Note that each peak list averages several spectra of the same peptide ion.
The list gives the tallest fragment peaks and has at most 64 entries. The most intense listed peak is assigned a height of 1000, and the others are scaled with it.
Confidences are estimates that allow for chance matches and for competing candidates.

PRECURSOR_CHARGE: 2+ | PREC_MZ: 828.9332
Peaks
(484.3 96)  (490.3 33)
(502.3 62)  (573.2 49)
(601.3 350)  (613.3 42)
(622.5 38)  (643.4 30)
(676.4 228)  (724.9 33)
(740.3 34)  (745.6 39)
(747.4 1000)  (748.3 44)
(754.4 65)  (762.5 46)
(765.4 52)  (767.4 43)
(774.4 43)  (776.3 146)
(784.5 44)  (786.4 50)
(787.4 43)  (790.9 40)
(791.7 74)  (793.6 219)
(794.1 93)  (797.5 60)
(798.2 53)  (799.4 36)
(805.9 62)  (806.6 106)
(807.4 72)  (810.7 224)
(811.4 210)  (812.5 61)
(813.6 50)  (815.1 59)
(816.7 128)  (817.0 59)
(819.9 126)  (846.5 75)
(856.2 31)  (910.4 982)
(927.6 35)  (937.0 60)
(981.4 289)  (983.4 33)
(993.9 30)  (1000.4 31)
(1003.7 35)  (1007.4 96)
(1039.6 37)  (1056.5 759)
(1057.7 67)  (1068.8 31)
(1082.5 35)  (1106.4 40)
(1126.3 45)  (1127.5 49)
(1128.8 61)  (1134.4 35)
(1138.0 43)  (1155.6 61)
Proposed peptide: Q(pyro)GVSFVPLVAPSTTDR
Conf.: 90%
Modifications: cyclisation to pyroglutamate on Q1; Chemical formula: C74H117N19O24; Theoretical neutral mass: 1655.8519 Da; Share of listed intensity explained: 64%; Backbone bonds with an ion: 5 of 15; Protein: Tryptophan synthase (trp2, O13831); Position in protein: 147-162; Taxon: Schizosaccharomyces pombe
What each peak is: {"676.4": "y6", "747.4": "y7", "846.5": "y8", "1056.5": "y10", "1155.6": "y11", "502.3": "b5", "601.3": "b6", "811.4": "b8", "910.4": "b9", "981.4": "b10", "484.3": "b5-H2O", "793.6": "b8-H2O", "573.2": "a6", "819.9": "parent-H2O 2+", "748.3": "y7 isotope", "812.5": "b8 isotope", "1057.7": "y10 isotope"}

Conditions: Source species: Schizosaccharomyces pombe. Precursors were fragmented using CID. Expect fragment mass errors of up to 0.5 m/z.